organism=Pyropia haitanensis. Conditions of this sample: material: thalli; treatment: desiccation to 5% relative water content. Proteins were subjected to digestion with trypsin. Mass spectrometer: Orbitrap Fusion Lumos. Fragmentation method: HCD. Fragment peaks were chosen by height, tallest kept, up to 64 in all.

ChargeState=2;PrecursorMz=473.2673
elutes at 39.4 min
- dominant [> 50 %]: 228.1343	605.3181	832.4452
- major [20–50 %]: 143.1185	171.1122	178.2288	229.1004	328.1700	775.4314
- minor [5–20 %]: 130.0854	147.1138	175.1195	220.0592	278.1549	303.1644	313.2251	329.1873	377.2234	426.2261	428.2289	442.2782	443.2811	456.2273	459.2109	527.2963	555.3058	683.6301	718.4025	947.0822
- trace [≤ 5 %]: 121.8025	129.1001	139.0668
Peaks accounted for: y1 at 147.11, y2 at 278.15, y3 at 377.22, y5 at 605.32, y5^2 at 303.16, y6 at 718.40, y7 at 775.43, y8 at 832.45, b2 at 171.11, b3 at 228.13, y1-17 at 130.09, a2 at 143.12, internal PM at 229.10, internal PMV at 328.17, internal PMVM at 459.21
Possible peptides:
1. LGGLPMVMK 99%
Calculated monoisotopic mass: 944.5187 Da | Matched intensity: 72% | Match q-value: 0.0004 | Source protein: Uncharacterized protein (I4F81_008859, A0ACC3C881) | Protein positions: 397-405 | Observed mass: 944.520 Da | Residues whose order the peaks leave open: P5-M6